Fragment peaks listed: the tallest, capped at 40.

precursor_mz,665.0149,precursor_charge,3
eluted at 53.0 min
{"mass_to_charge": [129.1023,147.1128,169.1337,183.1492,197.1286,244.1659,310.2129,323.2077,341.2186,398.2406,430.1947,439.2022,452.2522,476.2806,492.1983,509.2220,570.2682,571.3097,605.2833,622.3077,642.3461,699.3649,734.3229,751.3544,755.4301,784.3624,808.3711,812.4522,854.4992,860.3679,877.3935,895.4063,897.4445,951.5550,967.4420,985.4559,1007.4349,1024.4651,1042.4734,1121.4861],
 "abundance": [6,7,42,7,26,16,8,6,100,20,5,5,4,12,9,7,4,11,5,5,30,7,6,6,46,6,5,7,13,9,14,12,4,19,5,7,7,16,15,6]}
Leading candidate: QWH(+57.02)LEGSFPVLATEPPK [uncertain, 45%]; or (+57.02)-QWHLEGSFPVLATEPPK [outside chance, 25%]
Fragment ions for the leading candidate: y_1-18 at 129.10, y_1 at 147.11, int PV-28 at 169.13, int PV at 197.13, y_2 at 244.17, int PVL at 310.21, y_3-18 at 323.21, y_3 at 341.22, b_7-18^2+ at 439.20, y_4-18 at 452.25, y_9^2+ at 476.28, b_3-17 at 492.20, b_3 at 509.22, b_9^2+ at 570.27, y_5 at 571.31, b_4-17 at 605.28, b_4 at 622.31, y_6 at 642.35, b_5-17 at 734.32, b_5 at 751.35, y_7 at 755.43, b_6 at 808.37, y_8 at 854.50, b_7-18 at 877.39, b_7 at 895.41, y_9 at 951.56, b_8-18 at 1024.47, b_8 at 1042.47

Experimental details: The biological source of the sample is Homo sapiens. The sample: material: lens fiber cells; extract: urea-insoluble fraction; lens region: outer nucleus. Protease for the digest: trypsin. Peptides were fragmented with HCD and the spectra were recorded on Q Exactive.